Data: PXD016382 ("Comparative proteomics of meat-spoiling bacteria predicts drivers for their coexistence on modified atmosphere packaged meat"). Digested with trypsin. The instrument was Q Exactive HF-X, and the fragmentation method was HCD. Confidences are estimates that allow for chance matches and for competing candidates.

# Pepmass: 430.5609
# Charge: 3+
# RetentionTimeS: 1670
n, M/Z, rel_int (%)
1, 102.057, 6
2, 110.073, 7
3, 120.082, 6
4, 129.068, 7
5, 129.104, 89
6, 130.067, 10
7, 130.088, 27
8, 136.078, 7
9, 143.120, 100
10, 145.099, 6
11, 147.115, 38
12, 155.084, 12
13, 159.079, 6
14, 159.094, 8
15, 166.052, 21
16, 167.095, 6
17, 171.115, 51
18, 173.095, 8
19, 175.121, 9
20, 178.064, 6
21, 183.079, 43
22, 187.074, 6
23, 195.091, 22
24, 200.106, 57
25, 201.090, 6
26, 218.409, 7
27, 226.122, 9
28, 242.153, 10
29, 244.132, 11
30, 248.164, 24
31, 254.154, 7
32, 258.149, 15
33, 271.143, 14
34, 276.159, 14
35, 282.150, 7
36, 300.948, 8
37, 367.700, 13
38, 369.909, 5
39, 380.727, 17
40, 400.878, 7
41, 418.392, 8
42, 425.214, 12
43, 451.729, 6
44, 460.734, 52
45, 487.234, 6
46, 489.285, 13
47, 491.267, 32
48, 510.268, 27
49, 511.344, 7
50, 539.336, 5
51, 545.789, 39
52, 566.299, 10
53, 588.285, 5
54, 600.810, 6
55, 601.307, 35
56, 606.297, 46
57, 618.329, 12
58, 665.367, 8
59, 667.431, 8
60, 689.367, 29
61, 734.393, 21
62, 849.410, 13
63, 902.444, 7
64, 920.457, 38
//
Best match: AQAVADKN(deam)GWTK
Chance of being right: 0.99
Modifications: deamidation on N8
Molecular formula: C56H88N16O19
Theoretical neutral mass: 1288.6412 Da
Error: +15.3 ppm
Explained intensity: 70%
Protein match: Aldo/keto reductase (RAK27_17300, A0AAW9K0N8)
Residues: 169-180
Measured neutral mass: 1288.661 Da
Residues the ladder does not order: A1-Q2, G9-W10
What each peak is: 147.115 = y(1), 248.164 = y(2), 491.267 = y(4), 606.297 = y(5), 734.393 = y(6), 367.700 = y(6) 2+, 425.214 = y(7) 2+, 920.457 = y(8), 460.734 = y(8) 2+, 510.268 = y(9) 2+, 545.789 = y(10) 2+, 200.106 = b(2), 271.143 = b(3), 129.104 = y(1)-H2O, 130.088 = y(1)-NH3, 588.285 = y(5)-H2O, 902.444 = y(8)-H2O, 451.729 = y(8)-H2O 2+, 600.810 = y(11)-H2O 2+, 601.307 = y(11)-NH3 2+, 183.079 = b(2)-NH3, 143.120 = internal AV-CO, 159.079 = internal AD-CO, 171.115 = internal AV, 187.074 = internal AD, 242.153 = internal AVA, 244.132 = internal DK, 487.234 = internal KN(deam)GW, 159.094 = immonium W